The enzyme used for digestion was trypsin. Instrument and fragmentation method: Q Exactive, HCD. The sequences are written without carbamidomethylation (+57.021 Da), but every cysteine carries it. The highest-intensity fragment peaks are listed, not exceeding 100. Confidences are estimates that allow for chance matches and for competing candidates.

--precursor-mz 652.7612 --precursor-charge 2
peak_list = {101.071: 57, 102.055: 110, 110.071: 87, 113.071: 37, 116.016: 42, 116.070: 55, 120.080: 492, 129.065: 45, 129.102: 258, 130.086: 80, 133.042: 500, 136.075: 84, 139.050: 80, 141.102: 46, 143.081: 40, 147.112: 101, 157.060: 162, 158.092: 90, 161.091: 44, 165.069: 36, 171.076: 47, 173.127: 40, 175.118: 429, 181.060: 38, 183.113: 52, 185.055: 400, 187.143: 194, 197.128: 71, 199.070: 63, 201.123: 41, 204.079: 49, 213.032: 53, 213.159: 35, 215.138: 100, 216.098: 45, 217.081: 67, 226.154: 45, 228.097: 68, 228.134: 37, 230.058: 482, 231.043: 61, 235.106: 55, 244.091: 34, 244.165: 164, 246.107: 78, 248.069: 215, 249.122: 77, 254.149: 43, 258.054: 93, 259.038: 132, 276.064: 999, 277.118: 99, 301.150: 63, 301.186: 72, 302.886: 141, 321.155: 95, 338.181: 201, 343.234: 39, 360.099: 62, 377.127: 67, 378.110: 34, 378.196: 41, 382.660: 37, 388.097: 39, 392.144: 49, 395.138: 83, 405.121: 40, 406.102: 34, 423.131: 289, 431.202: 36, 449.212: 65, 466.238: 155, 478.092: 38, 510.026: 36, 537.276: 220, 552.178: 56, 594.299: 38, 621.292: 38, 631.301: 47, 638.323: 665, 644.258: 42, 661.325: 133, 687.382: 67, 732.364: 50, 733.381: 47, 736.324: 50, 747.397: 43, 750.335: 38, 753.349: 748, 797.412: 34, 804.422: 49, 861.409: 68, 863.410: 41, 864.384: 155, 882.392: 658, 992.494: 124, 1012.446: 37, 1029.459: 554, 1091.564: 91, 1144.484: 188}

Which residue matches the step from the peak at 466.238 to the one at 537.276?
With a residue mass of 71.037, alanine (A) matches the gap of 71.038.

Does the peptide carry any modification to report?
No, none.

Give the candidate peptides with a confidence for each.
{"CDFEDTAQYR": "almost certain"}

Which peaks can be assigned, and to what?
101.07  imm. Q
102.06  imm. E
120.08  imm. F
133.04  a1
136.08  imm. Y
158.09  y1-NH3
175.12  y1
199.07  DT-H2O internal
217.08  DT internal
248.07  a2
249.12  FE-CO internal
258.05  b2-H2O
276.06  b2
277.12  FE internal
301.15  TAQ internal
321.16  y2-NH3
338.18  y2
392.14  DFE internal
395.14  a3
405.12  b3-H2O
423.13  b3
449.21  y3-NH3
466.24  y3
537.28  y4
552.18  b4
621.29  y5-NH3
638.32  y5
736.32  y6-NH3
753.35  y6
864.38  y7-H2O
882.39  y7
1029.46  y8
1144.48  y9
Apparently also in the isolation window: TIVSTAQISETR, charge 2, m/z 653.35; its peaks: b2 215.14, y6 733.38, y7 804.42, y9 992.49, y10 1091.56